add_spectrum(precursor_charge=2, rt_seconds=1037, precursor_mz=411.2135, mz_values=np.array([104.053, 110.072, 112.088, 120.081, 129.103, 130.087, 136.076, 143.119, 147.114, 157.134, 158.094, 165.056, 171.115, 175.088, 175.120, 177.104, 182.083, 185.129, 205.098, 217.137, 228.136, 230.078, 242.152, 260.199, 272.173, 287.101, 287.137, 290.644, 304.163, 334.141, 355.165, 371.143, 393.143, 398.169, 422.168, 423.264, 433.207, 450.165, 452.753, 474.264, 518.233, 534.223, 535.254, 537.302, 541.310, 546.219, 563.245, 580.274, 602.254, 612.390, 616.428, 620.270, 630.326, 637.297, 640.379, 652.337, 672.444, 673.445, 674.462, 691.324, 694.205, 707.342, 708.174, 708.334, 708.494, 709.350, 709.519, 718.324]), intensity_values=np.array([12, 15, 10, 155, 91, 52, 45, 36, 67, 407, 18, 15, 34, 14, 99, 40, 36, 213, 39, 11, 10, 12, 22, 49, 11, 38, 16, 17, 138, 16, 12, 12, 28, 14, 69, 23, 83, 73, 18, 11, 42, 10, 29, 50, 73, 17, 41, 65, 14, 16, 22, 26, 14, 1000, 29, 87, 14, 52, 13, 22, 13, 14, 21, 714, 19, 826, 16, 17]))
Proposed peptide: LAGFEER, 0.99
PTMs: none
Formula: C36H56N10O12
Calculated monoisotopic mass: 820.4079 Da
Bonds covered: 6 of 6
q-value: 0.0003
From protein: Sulfurtransferase (C3Y92_12190, A0A4P6HRK8)
Measured neutral mass: 820.412 Da
Marked peaks:
* 112.09 = imm R-NH3
* 120.08 = imm F
* 157.13 = a2
* 158.09 = y1-NH3
* 175.12 = y1
* 177.10 = int GF-CO
* 185.13 = b2
* 205.10 = int GF
* 242.15 = b3
* 287.14 = y2-NH3
* 290.64 = y4++
* 304.16 = y2
* 334.14 = int GFE
* 433.21 = y3
* 563.25 = y4-NH3
* 580.27 = y4
* 620.27 = y5-NH3
* 637.30 = y5
* 708.33 = y6

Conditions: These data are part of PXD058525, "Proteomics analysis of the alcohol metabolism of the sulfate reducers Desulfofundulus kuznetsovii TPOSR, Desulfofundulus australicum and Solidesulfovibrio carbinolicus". Conditions of this sample: material: cells; genotype: wild type; treatment: electron donor: methanol; dose: 20 mM; medium: sulfate basal medium with cobalt and vitamin B12; time: mid-exponential phase. The sample was digested using trypsin. Instrument = Orbitrap Exploris 480; fragmentation = HCD.